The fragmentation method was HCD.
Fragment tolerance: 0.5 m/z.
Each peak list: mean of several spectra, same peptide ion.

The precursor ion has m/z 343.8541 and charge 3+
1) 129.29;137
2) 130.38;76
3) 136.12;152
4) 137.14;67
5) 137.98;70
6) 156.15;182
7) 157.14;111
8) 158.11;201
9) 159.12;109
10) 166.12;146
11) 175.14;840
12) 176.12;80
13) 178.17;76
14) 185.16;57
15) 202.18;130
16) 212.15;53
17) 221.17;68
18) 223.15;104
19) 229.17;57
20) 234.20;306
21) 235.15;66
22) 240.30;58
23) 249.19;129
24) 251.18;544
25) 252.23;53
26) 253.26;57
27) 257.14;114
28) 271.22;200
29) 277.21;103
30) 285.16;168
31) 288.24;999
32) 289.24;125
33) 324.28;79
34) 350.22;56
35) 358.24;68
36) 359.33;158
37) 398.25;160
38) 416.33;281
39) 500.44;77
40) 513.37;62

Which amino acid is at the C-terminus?
Arginine [R].

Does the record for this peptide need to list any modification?
No.

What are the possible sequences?
LHFTDGALR
Conf.: 99%
Other candidates: -

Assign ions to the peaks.
175.14 -> y1, 288.24 -> y2, 359.33 -> y3, 416.33 -> y4, 251.18 -> b2, 398.25 -> b3, 158.11 -> y1-NH3, 271.22 -> y2-NH3, 223.15 -> a2

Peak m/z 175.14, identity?
m/z 175.14: y1, the last residue (R), charge 1+.

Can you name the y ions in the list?
y1, y2, y3 and y4.